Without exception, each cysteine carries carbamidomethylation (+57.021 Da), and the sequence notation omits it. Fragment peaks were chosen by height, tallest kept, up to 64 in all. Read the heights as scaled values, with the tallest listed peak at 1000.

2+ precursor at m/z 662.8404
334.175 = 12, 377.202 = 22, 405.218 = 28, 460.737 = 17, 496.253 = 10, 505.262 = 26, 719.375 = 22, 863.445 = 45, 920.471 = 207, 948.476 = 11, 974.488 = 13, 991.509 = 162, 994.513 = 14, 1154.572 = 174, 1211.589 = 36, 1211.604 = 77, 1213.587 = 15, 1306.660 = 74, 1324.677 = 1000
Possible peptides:
  IGYAGGK(lac)TQTEK: 90%
Monoisotopic mass: 1323.6670 Da
Error: -0.6 ppm
Share of listed intensity explained: 91%
Protein: Long-chain fatty acid transport protein 2 (Slc27a2, O35488)
Precursor neutral mass: 1323.666 Da
Stretches of unproven order: G6-K7, T10-K12
What each peak is:
b3: 334.175
y3: 377.202
b4: 405.218
y8²⁺: 460.737
y9²⁺: 496.253
y4: 505.262
b7: 719.375
y7: 863.445
y8: 920.471
b9: 948.476
y9-NH3: 974.488
y9: 991.509
y10: 1154.572
y11: 1211.589
precursor: 1324.677

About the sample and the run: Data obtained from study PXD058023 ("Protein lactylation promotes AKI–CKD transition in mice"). Sample from Mus musculus. Sample details: material: kidney. Protease: trypsin. The data come from timsTOF Pro. Note that fragments of known charge are reported as if singly charged.